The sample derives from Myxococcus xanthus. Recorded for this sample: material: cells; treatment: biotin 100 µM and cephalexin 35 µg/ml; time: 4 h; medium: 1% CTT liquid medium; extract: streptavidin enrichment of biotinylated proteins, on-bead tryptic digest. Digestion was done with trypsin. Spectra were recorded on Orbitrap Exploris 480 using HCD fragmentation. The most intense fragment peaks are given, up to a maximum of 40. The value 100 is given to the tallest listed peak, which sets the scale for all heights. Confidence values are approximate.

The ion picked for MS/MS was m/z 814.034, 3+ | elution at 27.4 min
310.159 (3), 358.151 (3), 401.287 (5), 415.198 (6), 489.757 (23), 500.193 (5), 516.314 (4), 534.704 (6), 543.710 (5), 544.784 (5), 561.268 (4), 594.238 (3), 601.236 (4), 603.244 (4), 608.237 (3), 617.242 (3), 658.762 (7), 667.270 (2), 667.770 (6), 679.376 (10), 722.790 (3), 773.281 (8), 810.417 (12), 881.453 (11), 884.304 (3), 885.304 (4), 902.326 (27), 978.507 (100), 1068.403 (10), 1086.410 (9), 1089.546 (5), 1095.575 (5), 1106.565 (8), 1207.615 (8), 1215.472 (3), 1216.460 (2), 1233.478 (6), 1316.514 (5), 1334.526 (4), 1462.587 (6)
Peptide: YGHNEGDEPSFTQPAMYDIIR (prob. 99%)
Molecular formula: C107H154N28O36S; Calculated monoisotopic mass: 2439.0801 Da; Bonds covered: 14 of 20
Labelled peaks: b3 at 358.151, y3 at 401.287, y8++ at 489.757, b9++ at 500.193, y4 at 516.314, b10-H2O++ at 534.704, b10++ at 543.710, y9-H2O++ at 544.784, internal PSFTQ at 561.268, b5 at 601.236, b11-H2O++ at 608.237, b11++ at 617.242, b12-H2O++ at 658.762, b12++ at 667.770, y5 at 679.376, b13-H2O++ at 722.790, b7 at 773.281, y6 at 810.417, y7 at 881.453, b8-NH3 at 885.304, b8 at 902.326, y8 at 978.507, b10-H2O at 1068.403, b10 at 1086.410, y9-NH3 at 1089.546, y9 at 1106.565, y10 at 1207.615, b11-H2O at 1215.472, b11-NH3 at 1216.460, b11 at 1233.478, b12-H2O at 1316.514, b12 at 1334.526, b13 at 1462.587